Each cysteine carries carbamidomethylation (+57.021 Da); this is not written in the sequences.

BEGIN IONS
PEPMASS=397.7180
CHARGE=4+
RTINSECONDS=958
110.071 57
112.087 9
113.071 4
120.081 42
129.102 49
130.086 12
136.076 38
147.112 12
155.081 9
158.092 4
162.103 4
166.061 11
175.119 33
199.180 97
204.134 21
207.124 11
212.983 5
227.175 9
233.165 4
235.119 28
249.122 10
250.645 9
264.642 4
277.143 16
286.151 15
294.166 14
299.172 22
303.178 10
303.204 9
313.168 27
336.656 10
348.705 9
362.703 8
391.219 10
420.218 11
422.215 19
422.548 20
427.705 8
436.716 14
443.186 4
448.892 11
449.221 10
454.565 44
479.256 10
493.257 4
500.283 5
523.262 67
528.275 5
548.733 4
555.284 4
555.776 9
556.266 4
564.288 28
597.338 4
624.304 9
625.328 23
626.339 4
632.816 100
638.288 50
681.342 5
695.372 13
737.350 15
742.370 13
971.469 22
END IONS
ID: LIPHRPHVDGYQR
Chance of being right: 99%
Competing matches: -
Molecular formula: C71H110N24O18 | Precursor error: -0.1 ppm | Explained intensity: 64% | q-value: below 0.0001 | Taxon: Phaeodactylum tricornutum | Observed mass: 1586.843 Da | Residues the ladder does not order: P6-H7, G10-Y11
Fragment ions: y1+ at 175.119 | y2+ at 303.178 | y4+ at 523.262 | y5+ at 638.288 | y6+ at 737.350 | y8+ at 971.469 | y9++ at 564.288 | y10++ at 632.816 | y10+++ at 422.215 | y11++ at 681.342 | y11+++ at 454.565 | b2+ at 227.175 | y1-NH3+ at 158.092 | y2-NH3+ at 286.151 | y9-H2O++ at 555.284 | y9-NH3++ at 555.776 | y10-NH3++ at 624.304 | a2+ at 199.180 | internal PH-CO at 207.124 | internal PH at 235.119 | internal HR at 294.166 | internal PHR at 391.219 | internal HRPH at 528.275 | internal PHRPH at 625.328 | Imm-H at 110.071 | Imm-R-NH3 at 112.087 | Imm-Y at 136.076 | y10+++ iso1 at 422.548

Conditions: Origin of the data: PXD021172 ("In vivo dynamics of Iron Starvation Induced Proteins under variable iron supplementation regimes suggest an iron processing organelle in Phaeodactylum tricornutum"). The sample was prepared from Phaeodactylum tricornutum. Experimental condition: material: cells. Protease for the digest: trypsin. The instrument used was Q Exactive Plus.